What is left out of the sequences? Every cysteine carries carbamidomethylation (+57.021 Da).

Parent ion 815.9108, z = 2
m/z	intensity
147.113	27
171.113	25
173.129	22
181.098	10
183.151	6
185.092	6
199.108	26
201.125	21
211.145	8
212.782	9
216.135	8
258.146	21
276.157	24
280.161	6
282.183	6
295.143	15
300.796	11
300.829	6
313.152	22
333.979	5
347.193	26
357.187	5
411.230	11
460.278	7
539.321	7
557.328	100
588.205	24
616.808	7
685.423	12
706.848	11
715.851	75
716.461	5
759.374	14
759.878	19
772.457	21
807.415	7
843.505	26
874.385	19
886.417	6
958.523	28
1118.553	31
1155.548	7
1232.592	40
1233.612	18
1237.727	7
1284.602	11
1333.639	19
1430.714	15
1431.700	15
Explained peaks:
557.328,y5
715.851,y13^2
1232.592,y11
1118.553,y10
958.523,y9
147.113,y1
347.193,y3
199.108,internal PT
843.505,y8
171.113,internal PT-28
276.157,y2
173.129,a2
313.152,internal PTN
772.457,y7
258.146,y2-18
201.125,b2
1333.639,y12
759.878,y14^2 13C
295.143,internal PTN-18
1430.714,y13
759.374,y14^2
685.423,y6
706.848,y13-18^2
1284.602,b12
181.098,internal PT-18
211.145,internal PL
216.135,internal SK
616.808,y11^2
539.321,y5-18
460.278,y4
280.161,b3-18
185.092,internal SP
282.183,internal PLA
183.151,internal PL-28
Sequences that fit: {"LSPTNCDASKPLAEK": "99%"}
Elemental formula: C68H115N19O25S; Theoretical neutral mass: 1629.8032 Da; Precursor mass error: +2.3 ppm; Share of listed intensity explained: 82%; Bonds covered: 14 of 14; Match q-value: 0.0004; Termini: one end was not made by the enzyme; Residues whose order the peaks leave open: none

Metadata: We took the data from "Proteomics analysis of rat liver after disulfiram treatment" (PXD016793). The sample under study is from Rattus norvegicus. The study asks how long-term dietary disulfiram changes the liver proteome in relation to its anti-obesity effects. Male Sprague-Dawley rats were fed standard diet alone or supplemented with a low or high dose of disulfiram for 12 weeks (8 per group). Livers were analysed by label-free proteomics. The sample: strain: Sprague-Dawley; material: liver; treatment: none (standard diet alone); dose: 0 mg/kg body weight; medium: standard diet; time: 12 weeks. For digestion, trypsin was used. Spectra from Q Exactive, fragmentation method HCD.